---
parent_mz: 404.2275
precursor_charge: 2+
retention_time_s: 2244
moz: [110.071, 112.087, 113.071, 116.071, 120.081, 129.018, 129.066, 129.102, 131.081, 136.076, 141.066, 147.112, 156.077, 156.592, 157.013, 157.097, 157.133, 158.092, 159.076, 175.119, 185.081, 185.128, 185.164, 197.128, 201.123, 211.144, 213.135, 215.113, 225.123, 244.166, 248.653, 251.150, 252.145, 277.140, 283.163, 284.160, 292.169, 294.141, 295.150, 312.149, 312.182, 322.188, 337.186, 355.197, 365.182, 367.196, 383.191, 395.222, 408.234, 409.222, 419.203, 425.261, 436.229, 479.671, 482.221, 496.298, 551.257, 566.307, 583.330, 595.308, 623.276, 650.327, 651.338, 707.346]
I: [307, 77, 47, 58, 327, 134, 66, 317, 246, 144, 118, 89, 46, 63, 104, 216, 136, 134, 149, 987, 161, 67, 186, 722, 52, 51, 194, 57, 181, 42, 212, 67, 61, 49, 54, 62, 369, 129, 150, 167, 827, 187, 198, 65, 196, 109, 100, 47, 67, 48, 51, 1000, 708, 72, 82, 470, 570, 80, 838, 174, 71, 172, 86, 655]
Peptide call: (pyro)-QLSALHR (confidence 0.99)
Theoretical neutral mass: 806.4399 Da | Share of listed intensity explained: 54% | Bonds covered: 4 of 6 | Protein: Large ribosomal subunit protein eL15 (RPL15, P61313) | Position in protein: 32-38 | Observed mass: 806.440 Da | Order taken from the database: Q1-L2, L5-H6
What each peak is:
* 425.261 = y3
* 175.119 = y1
* 583.330 = y5
* 197.128 = a2
* 496.298 = y4
* 292.169 = y5^2
* 110.071 = immonium H
* 131.081 = int(SA-CO)
* 248.653 = y4^2
* 365.182 = b4-H2O
* 322.188 = int(ALH)
* 225.123 = b2
* 295.150 = y2-NH3
* 159.076 = int(SA)
* 157.133 = int(AL-CO)
* 158.092 = y1-NH3
* 294.141 = b3-H2O
* 141.066 = int(SA-H2O)
* 383.191 = b4
* 566.307 = y5-NH3
* 112.087 = immonium R-NH3
* 185.128 = int(AL)
* 408.234 = y3-NH3
* 251.150 = int(LH)
* 355.197 = a4
* 284.160 = a3
* 283.163 = y5-H2O^2
* 201.123 = int(LS)
* 409.222 = int(SALH)
* 395.222 = precursor-H2O^2

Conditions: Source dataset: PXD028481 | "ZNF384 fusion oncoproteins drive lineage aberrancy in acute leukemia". Organism: Homo sapiens. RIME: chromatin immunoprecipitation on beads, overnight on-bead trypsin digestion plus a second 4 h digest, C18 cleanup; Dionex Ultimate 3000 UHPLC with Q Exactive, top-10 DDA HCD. enzyme=trypsin. Mass spectrometer: Q Exactive. Fragmentation method: HCD.